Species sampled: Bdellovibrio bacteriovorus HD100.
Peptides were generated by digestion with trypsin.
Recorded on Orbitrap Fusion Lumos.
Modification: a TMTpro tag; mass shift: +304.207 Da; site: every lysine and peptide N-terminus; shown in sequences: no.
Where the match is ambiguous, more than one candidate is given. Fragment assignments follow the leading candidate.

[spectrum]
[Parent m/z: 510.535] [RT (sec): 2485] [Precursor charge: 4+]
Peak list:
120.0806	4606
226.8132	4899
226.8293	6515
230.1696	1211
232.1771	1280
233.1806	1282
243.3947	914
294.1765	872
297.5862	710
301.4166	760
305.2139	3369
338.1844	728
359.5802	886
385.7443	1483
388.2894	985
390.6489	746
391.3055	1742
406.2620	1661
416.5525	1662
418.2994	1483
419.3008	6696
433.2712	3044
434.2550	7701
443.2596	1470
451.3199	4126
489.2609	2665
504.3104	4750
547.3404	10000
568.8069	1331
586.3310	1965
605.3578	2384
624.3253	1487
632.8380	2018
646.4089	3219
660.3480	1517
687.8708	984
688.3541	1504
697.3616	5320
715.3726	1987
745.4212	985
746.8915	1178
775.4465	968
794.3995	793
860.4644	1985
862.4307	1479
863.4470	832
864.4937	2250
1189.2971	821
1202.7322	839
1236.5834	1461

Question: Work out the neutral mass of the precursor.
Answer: The expression (m/z − 1.00728) × 4 evaluates to 2038.111 Da.

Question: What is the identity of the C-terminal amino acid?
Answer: Arginine, written R.

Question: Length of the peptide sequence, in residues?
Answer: It contains 11 residues.

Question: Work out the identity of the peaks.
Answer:
ion	m/z
y2 +YR	338.1844
y3++ +K	385.7443
y4++ +D	443.2596
y6++ +NH	568.8069
y7++ +Q	632.8380
y8++ +E	697.3616
y9++ +V	746.8915
b1 +E	434.2550
b2 +L	547.3404
b3 +V	646.4089
b4 +E	775.4465
y7-NH3++	624.3253
y8-H2O++	688.3541
a1	406.2620
cleaved tag	305.2139

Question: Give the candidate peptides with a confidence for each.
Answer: ELVEQNHDKYR
Certainty: very high

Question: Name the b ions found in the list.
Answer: b1, b2, b3 and b4.

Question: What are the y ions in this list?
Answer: y2, y3, y4, y6, y7, y8 and y9.

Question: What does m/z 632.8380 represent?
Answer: m/z 632.8380 is due to y7++, that is, the last 7 residues (QNHDKYR), charge 2+.

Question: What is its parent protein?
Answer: Putative ATP-dependent helicase (yejH, Q6MH75), residues 59 to 69.